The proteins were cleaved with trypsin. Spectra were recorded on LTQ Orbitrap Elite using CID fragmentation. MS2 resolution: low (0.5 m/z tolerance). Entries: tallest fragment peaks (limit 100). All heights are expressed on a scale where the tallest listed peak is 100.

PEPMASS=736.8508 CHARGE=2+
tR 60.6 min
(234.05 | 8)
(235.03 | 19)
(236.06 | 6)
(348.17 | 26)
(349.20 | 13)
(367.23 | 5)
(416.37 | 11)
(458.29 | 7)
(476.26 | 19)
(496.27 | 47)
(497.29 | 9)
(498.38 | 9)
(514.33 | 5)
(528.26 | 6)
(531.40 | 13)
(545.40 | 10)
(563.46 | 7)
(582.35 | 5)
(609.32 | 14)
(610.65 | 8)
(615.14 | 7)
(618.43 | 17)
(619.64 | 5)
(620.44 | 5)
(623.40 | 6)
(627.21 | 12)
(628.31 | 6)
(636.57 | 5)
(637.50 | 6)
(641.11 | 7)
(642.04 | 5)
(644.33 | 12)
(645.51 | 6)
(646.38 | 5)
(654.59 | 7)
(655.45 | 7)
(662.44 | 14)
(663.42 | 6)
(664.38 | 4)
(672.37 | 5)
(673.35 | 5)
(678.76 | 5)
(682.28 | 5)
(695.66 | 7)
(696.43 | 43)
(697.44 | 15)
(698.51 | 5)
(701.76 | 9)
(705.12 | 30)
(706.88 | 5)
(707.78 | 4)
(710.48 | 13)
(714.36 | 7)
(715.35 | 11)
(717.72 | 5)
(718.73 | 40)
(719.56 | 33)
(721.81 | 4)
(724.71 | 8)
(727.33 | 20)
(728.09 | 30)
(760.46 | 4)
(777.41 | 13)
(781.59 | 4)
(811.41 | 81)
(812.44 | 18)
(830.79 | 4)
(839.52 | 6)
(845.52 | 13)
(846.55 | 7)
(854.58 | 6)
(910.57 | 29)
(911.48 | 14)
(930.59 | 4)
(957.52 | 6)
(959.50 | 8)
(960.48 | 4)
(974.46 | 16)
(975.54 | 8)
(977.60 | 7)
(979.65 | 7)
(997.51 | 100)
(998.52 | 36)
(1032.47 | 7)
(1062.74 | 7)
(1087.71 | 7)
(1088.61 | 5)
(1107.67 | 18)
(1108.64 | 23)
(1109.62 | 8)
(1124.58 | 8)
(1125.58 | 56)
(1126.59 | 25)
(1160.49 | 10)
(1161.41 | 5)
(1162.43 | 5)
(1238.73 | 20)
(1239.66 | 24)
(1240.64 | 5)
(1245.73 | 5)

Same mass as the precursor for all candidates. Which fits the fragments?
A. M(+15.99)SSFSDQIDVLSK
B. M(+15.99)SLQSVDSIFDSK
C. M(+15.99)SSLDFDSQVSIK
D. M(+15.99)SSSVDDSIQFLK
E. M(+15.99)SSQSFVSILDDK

M(+15.99)SLQSVDSIFDSK, option B.

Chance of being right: 99%
Peak labels:
234.05,y2
349.20,y3
496.27,y4
609.32,y5
696.43,y6
811.41,y7
910.57,y8
997.51,y9
1125.58,y10
1238.73,y11
235.03,b2
348.17,b3
476.26,b4
662.44,b6
777.41,b7
977.60,b9
1124.58,b10
1239.66,b11
1108.64,y10-NH3
458.29,b4-H2O
545.40,b5-H2O
644.33,b6-H2O
959.50,b9-H2O
728.09,p-H2O^2
497.29,y4 iso1
645.51,b6-H2O iso1
697.44,y6 iso1
812.44,y7 iso1
911.48,y8 iso1
998.52,y9 iso1
1109.62,y10-NH3 iso1
1126.59,y10 iso1
1240.64,b11 iso1